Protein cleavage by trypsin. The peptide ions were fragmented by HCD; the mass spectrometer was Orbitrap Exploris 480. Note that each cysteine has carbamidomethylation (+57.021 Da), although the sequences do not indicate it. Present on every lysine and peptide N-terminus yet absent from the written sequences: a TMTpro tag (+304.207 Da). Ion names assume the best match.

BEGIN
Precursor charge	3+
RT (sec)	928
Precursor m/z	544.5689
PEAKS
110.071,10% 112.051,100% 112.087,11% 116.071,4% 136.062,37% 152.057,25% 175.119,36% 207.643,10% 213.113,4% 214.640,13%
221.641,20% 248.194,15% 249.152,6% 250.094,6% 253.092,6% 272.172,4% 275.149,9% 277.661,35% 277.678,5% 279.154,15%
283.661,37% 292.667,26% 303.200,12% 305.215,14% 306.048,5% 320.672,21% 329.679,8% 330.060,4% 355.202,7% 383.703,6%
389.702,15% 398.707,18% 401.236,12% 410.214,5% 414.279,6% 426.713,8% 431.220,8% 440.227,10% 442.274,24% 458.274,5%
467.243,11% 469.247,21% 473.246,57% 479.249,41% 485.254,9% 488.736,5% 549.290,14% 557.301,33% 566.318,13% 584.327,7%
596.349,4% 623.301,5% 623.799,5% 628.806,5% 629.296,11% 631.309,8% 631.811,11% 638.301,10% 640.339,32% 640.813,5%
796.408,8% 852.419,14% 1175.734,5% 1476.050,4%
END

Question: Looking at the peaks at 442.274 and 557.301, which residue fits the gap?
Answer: The residue mass of aspartate (D) is 115.027, which matches the gap of 115.027.

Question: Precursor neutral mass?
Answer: 1630.685 Da = 3 × (m/z − 1.00728).

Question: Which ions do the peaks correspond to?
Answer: 175.119: y(1), 214.640: y(3)++, 442.274: b(1), 221.641: b(1)++, 557.301: b(2), 279.154: b(2)++, 249.152: y(4)-H3PO4++, 584.327: y(5)-H3PO4, 292.667: y(5)-H3PO4++, 796.408: y(7)-H3PO4, 398.707: y(7)-H3PO4++, 640.339: b(3)-H3PO4, 320.672: b(3)-H3PO4++, 852.419: b(5)-H3PO4, 426.713: b(5)-H3PO4++, 414.279: a(1), 110.071: H immonium, 112.087: R-NH3 immonium, 305.215: whole tag

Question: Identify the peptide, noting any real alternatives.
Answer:
1) HDT(ph)PDSS(ph)PRR (confidence 0.90)
2) HDT(ph)PDS(ph)SPRR (confidence 0.05)
Same sequence; the site is what is uncertain.

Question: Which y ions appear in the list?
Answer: y1 and y3.